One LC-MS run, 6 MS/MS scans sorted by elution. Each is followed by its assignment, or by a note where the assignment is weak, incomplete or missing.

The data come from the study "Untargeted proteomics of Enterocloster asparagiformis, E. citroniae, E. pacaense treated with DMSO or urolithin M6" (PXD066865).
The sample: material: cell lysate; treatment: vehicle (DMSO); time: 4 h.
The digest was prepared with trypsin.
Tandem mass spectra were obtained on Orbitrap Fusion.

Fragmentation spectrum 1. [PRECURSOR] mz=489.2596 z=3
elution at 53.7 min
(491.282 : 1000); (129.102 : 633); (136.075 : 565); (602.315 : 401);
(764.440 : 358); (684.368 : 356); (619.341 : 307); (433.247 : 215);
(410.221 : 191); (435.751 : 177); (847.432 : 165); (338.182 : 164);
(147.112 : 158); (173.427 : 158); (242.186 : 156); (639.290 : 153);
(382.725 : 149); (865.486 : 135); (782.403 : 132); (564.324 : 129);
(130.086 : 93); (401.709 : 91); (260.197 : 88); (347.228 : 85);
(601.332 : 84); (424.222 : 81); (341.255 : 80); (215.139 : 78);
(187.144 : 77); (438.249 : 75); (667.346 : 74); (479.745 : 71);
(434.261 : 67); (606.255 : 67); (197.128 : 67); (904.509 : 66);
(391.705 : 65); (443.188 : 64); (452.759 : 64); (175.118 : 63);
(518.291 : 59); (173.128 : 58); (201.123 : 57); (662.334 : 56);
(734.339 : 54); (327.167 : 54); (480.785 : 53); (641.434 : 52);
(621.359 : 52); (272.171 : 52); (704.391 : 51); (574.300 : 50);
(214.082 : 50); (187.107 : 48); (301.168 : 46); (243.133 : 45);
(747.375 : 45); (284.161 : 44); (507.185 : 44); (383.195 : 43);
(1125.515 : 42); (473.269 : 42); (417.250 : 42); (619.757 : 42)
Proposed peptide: LKVN(+0.98)GGNYQGSSIK (confidence 85%); or LKVNGGN(+0.98)YQGSSIK (confidence 10%)
Localization is not certain.
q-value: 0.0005 | Organism: Enterocloster citroniae | Stretches of unproven order: L1-K2, N4-N7
Peak assignments under the best match:
(491.282 : 1000) = y5; (129.102 : 633) = y1-H2O; (136.075 : 565) = immonium Y; (602.315 : 401) = y6-NH3;
(764.440 : 358) = n/a; (684.368 : 356) = b7; (619.341 : 307) = y6; (433.247 : 215) = n/a;
(410.221 : 191) = n/a; (435.751 : 177) = n/a; (847.432 : 165) = b8; (338.182 : 164) = n/a;
(147.112 : 158) = y1; (173.427 : 158) = n/a; (242.186 : 156) = b2; (639.290 : 153) = n/a;
(382.725 : 149) = n/a; (865.486 : 135) = n/a; (782.403 : 132) = y7; (564.324 : 129) = n/a;
(130.086 : 93) = y1-NH3; (401.709 : 91) = n/a; (260.197 : 88) = y2; (347.228 : 85) = y3;
(601.332 : 84) = y6-H2O; (424.222 : 81) = b8++; (341.255 : 80) = b3; (215.139 : 78) = n/a;
(187.144 : 77) = n/a; (438.249 : 75) = n/a; (667.346 : 74) = b7-NH3; (479.745 : 71) = n/a;
(434.261 : 67) = y4; (606.255 : 67) = n/a; (197.128 : 67) = n/a; (904.509 : 66) = n/a;
(391.705 : 65) = y7++; (443.188 : 64) = n/a; (452.759 : 64) = n/a; (175.118 : 63) = n/a;
(518.291 : 59) = n/a; (173.128 : 58) = int SI-CO; (201.123 : 57) = int SI; (662.334 : 56) = n/a;
(734.339 : 54) = n/a; (327.167 : 54) = n/a; (480.785 : 53) = n/a; (641.434 : 52) = n/a;
(621.359 : 52) = n/a; (272.171 : 52) = n/a; (704.391 : 51) = n/a; (574.300 : 50) = n/a;
(214.082 : 50) = n/a; (187.107 : 48) = n/a; (301.168 : 46) = y6-H2O++; (243.133 : 45) = n/a;
(747.375 : 45) = n/a; (284.161 : 44) = n/a; (507.185 : 44) = n/a; (383.195 : 43) = y7-NH3++;
(1125.515 : 42) = y11; (473.269 : 42) = y5-H2O; (417.250 : 42) = n/a; (619.757 : 42) = n/a

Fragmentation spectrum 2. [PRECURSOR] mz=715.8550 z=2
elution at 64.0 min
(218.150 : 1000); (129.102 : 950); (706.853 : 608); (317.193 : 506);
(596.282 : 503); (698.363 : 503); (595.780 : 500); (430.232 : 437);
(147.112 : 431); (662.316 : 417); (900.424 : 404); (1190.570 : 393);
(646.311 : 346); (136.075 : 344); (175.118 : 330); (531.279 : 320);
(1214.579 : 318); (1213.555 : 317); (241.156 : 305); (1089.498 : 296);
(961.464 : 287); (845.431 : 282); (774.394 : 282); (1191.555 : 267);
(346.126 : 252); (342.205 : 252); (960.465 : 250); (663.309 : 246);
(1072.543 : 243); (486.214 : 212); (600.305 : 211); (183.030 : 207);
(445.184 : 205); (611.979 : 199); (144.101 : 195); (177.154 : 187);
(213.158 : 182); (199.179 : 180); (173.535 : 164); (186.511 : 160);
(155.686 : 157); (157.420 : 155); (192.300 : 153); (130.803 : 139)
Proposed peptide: (+27.99)-IVTEDAKDTPDAK (confidence 85%)
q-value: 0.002 | Stretches of unproven order: I1-V2, P10-D11
Peak assignments:
(218.150 : 1000) = y2; (129.102 : 950) = y1-H2O; (706.853 : 608) = p-H2O++; (317.193 : 506) = n/a;
(596.282 : 503) = y11++ 13C; (698.363 : 503) = n/a; (595.780 : 500) = y11++; (430.232 : 437) = y4;
(147.112 : 431) = y1; (662.316 : 417) = n/a; (900.424 : 404) = b8; (1190.570 : 393) = y11;
(646.311 : 346) = y6; (136.075 : 344) = n/a; (175.118 : 330) = n/a; (531.279 : 320) = y5;
(1214.579 : 318) = n/a; (1213.555 : 317) = b11; (241.156 : 305) = b2; (1089.498 : 296) = y10;
(961.464 : 287) = y9 13C; (845.431 : 282) = y8; (774.394 : 282) = y7; (1191.555 : 267) = n/a;
(346.126 : 252) = int TED; (342.205 : 252) = b3; (960.465 : 250) = y9; (663.309 : 246) = n/a;
(1072.543 : 243) = n/a; (486.214 : 212) = n/a; (600.305 : 211) = n/a; (183.030 : 207) = n/a;
(445.184 : 205) = n/a; (611.979 : 199) = n/a; (144.101 : 195) = n/a; (177.154 : 187) = n/a;
(213.158 : 182) = a2; (199.179 : 180) = n/a; (173.535 : 164) = n/a; (186.511 : 160) = n/a;
(155.686 : 157) = n/a; (157.420 : 155) = n/a; (192.300 : 153) = n/a; (130.803 : 139) = n/a

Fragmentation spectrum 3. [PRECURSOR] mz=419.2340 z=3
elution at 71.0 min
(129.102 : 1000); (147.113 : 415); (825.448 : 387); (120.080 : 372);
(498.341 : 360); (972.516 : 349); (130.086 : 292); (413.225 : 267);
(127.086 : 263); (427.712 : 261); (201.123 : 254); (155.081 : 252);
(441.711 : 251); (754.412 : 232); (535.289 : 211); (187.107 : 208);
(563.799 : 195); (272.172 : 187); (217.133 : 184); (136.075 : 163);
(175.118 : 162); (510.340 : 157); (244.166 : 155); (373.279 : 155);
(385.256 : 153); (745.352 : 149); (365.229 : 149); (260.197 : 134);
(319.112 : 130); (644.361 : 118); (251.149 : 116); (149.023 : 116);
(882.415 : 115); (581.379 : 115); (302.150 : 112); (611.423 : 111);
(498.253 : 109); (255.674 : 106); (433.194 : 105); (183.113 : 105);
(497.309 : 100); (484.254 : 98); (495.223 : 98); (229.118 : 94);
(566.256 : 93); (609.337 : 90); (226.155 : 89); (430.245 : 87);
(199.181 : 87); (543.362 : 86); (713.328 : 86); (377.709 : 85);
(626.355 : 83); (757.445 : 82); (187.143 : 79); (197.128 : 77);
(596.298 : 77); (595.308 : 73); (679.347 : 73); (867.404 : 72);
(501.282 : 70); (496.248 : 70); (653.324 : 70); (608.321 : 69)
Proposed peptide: APNGTSLIAWPK isolated at M+1 (confidence 70%)
Peak assignments:
(129.102 : 1000) = y1-H2O; (147.113 : 415) = y1; (825.448 : 387) = b9; (120.080 : 372) = n/a;
(498.341 : 360) = n/a; (972.516 : 349) = n/a; (130.086 : 292) = y1-NH3; (413.225 : 267) = p-NH3+++;
(127.086 : 263) = n/a; (427.712 : 261) = n/a; (201.123 : 254) = n/a; (155.081 : 252) = n/a;
(441.711 : 251) = n/a; (754.412 : 232) = b8; (535.289 : 211) = y10-NH3++; (187.107 : 208) = n/a;
(563.799 : 195) = n/a; (272.172 : 187) = n/a; (217.133 : 184) = n/a; (136.075 : 163) = n/a;
(175.118 : 162) = n/a; (510.340 : 157) = n/a; (244.166 : 155) = y2; (373.279 : 155) = n/a;
(385.256 : 153) = n/a; (745.352 : 149) = n/a; (365.229 : 149) = n/a; (260.197 : 134) = n/a;
(319.112 : 130) = n/a; (644.361 : 118) = n/a; (251.149 : 116) = n/a; (149.023 : 116) = n/a;
(882.415 : 115) = n/a; (581.379 : 115) = n/a; (302.150 : 112) = n/a; (611.423 : 111) = n/a;
(498.253 : 109) = n/a; (255.674 : 106) = n/a; (433.194 : 105) = n/a; (183.113 : 105) = n/a;
(497.309 : 100) = n/a; (484.254 : 98) = y4-NH3; (495.223 : 98) = n/a; (229.118 : 94) = n/a;
(566.256 : 93) = n/a; (609.337 : 90) = n/a; (226.155 : 89) = y2-H2O; (430.245 : 87) = y3;
(199.181 : 87) = n/a; (543.362 : 86) = n/a; (713.328 : 86) = n/a; (377.709 : 85) = n/a;
(626.355 : 83) = n/a; (757.445 : 82) = n/a; (187.143 : 79) = n/a; (197.128 : 77) = n/a;
(596.298 : 77) = n/a; (595.308 : 73) = n/a; (679.347 : 73) = n/a; (867.404 : 72) = n/a;
(501.282 : 70) = y4; (496.248 : 70) = n/a; (653.324 : 70) = n/a; (608.321 : 69) = n/a

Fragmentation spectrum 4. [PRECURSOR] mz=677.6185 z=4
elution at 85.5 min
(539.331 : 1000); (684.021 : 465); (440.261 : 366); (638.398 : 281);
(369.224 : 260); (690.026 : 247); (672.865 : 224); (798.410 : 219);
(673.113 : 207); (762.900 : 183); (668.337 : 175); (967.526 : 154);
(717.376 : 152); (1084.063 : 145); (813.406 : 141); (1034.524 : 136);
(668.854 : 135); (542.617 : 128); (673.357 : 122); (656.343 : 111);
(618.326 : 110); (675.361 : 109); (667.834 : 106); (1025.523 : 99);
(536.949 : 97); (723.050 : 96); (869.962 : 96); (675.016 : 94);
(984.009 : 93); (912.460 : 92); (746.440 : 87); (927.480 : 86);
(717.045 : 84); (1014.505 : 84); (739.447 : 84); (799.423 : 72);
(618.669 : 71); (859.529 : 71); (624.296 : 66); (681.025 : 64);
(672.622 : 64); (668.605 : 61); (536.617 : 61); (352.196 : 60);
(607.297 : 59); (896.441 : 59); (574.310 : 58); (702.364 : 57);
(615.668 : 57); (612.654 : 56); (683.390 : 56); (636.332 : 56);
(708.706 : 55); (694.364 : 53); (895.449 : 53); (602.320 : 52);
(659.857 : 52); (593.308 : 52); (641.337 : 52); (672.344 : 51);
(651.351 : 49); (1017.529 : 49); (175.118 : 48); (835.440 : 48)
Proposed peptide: IRVQGEDGGKYLAHTLNNTVVAPPR isolated at M+2 (confidence 99%)
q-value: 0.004 | Organism: [Clostridium] asparagiforme | Stretches of unproven order: I1-E6, K10-Y11, L12-A13
Peak assignments:
(539.331 : 1000) = y5; (684.021 : 465) = n/a; (440.261 : 366) = y4; (638.398 : 281) = y6;
(369.224 : 260) = y3; (690.026 : 247) = b19+++; (672.865 : 224) = p-NH3++++; (798.410 : 219) = b7;
(673.113 : 207) = p-NH3++++ 13C; (762.900 : 183) = b14++; (668.337 : 175) = n/a; (967.526 : 154) = y9;
(717.376 : 152) = n/a; (1084.063 : 145) = b20++; (813.406 : 141) = n/a; (1034.524 : 136) = b19++;
(668.854 : 135) = n/a; (542.617 : 128) = b15+++; (673.357 : 122) = p-NH3++++ 13C2; (656.343 : 111) = b18+++;
(618.326 : 110) = b17+++; (675.361 : 109) = n/a; (667.834 : 106) = n/a; (1025.523 : 99) = b19-H2O++;
(536.949 : 97) = n/a; (723.050 : 96) = b20+++; (869.962 : 96) = b16++; (675.016 : 94) = y19+++;
(984.009 : 93) = b18++; (912.460 : 92) = b9; (746.440 : 87) = n/a; (927.480 : 86) = n/a;
(717.045 : 84) = n/a; (1014.505 : 84) = n/a; (739.447 : 84) = y7; (799.423 : 72) = n/a;
(618.669 : 71) = n/a; (859.529 : 71) = n/a; (624.296 : 66) = n/a; (681.025 : 64) = n/a;
(672.622 : 64) = p-H2O++++; (668.605 : 61) = n/a; (536.617 : 61) = n/a; (352.196 : 60) = y3-NH3;
(607.297 : 59) = n/a; (896.441 : 59) = n/a; (574.310 : 58) = n/a; (702.364 : 57) = n/a;
(615.668 : 57) = n/a; (612.654 : 56) = n/a; (683.390 : 56) = b6; (636.332 : 56) = n/a;
(708.706 : 55) = n/a; (694.364 : 53) = b13++; (895.449 : 53) = n/a; (602.320 : 52) = b11++;
(659.857 : 52) = y12++; (593.308 : 52) = b11-H2O++; (641.337 : 52) = n/a; (672.344 : 51) = n/a;
(651.351 : 49) = y12-NH3++; (1017.529 : 49) = n/a; (175.118 : 48) = y1; (835.440 : 48) = n/a

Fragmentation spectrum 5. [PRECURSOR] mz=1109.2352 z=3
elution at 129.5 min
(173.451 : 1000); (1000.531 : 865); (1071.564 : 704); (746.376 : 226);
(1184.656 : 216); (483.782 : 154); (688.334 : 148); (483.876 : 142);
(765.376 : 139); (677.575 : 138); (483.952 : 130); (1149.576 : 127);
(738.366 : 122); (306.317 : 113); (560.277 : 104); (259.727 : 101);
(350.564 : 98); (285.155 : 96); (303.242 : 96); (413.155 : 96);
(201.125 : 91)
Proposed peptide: VGQQTDYDKLTLEIYTNGTLAPDEAVSLAAK isolated at M+1 (confidence 60%)
Peak assignments:
(173.451 : 1000) = n/a; (1000.531 : 865) = y10; (1071.564 : 704) = y11; (746.376 : 226) = b13++;
(1184.656 : 216) = y12; (483.782 : 154) = n/a; (688.334 : 148) = n/a; (483.876 : 142) = n/a;
(765.376 : 139) = n/a; (677.575 : 138) = n/a; (483.952 : 130) = n/a; (1149.576 : 127) = n/a;
(738.366 : 122) = n/a; (306.317 : 113) = n/a; (560.277 : 104) = n/a; (259.727 : 101) = n/a;
(350.564 : 98) = n/a; (285.155 : 96) = b3; (303.242 : 96) = n/a; (413.155 : 96) = n/a;
(201.125 : 91) = y2-NH3

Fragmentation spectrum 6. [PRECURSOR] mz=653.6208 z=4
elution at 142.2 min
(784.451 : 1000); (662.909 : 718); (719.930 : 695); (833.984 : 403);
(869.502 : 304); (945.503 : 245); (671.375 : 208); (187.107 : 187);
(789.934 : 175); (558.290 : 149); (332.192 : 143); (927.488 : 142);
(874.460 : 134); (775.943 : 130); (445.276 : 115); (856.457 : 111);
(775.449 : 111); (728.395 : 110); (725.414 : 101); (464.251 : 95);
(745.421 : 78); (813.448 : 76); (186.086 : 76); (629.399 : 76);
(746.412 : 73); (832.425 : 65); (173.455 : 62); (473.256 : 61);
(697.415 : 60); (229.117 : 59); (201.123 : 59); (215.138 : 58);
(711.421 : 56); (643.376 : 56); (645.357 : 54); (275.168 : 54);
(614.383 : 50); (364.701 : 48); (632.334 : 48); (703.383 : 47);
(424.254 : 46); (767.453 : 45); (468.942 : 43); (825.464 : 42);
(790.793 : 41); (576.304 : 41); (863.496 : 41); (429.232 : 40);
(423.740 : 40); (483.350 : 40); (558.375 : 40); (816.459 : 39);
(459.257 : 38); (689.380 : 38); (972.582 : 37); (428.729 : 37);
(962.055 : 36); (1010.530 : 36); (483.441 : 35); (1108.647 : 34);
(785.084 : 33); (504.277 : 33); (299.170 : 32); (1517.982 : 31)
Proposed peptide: EIK(+58.01)FLGQAVENPVRPFVAILGGAK (confidence 70%)
Peak assignments:
(784.451 : 1000) = y15++; (662.909 : 718) = y13++; (719.930 : 695) = y14++; (833.984 : 403) = y16++;
(869.502 : 304) = y17++; (945.503 : 245) = b8; (671.375 : 208) = b5-H2O; (187.107 : 187) = n/a;
(789.934 : 175) = n/a; (558.290 : 149) = b4-H2O; (332.192 : 143) = y4; (927.488 : 142) = b8-H2O;
(874.460 : 134) = b7; (775.943 : 130) = y15-NH3++; (445.276 : 115) = y5; (856.457 : 111) = b7-H2O;
(775.449 : 111) = y15-H2O++; (728.395 : 110) = b6-H2O; (725.414 : 101) = n/a; (464.251 : 95) = b8-H2O++;
(745.421 : 78) = n/a; (813.448 : 76) = n/a; (186.086 : 76) = int GQ; (629.399 : 76) = y7;
(746.412 : 73) = b6; (832.425 : 65) = n/a; (173.455 : 62) = n/a; (473.256 : 61) = b8++;
(697.415 : 60) = n/a; (229.117 : 59) = int VE; (201.123 : 59) = y2-NH3; (215.138 : 58) = a2;
(711.421 : 56) = y14-NH3++; (643.376 : 56) = n/a; (645.357 : 54) = n/a; (275.168 : 54) = y3;
(614.383 : 50) = y12++; (364.701 : 48) = b6-H2O++; (632.334 : 48) = n/a; (703.383 : 47) = n/a;
(424.254 : 46) = n/a; (767.453 : 45) = n/a; (468.942 : 43) = n/a; (825.464 : 42) = y16-NH3++;
(790.793 : 41) = n/a; (576.304 : 41) = b4; (863.496 : 41) = n/a; (429.232 : 40) = b3;
(423.740 : 40) = n/a; (483.350 : 40) = n/a; (558.375 : 40) = n/a; (816.459 : 39) = n/a;
(459.257 : 38) = n/a; (689.380 : 38) = b5; (972.582 : 37) = y10; (428.729 : 37) = b7-H2O++;
(962.055 : 36) = y19++; (1010.530 : 36) = n/a; (483.441 : 35) = n/a; (1108.647 : 34) = n/a;
(785.084 : 33) = n/a; (504.277 : 33) = n/a; (299.170 : 32) = int LGQ; (1517.982 : 31) = n/a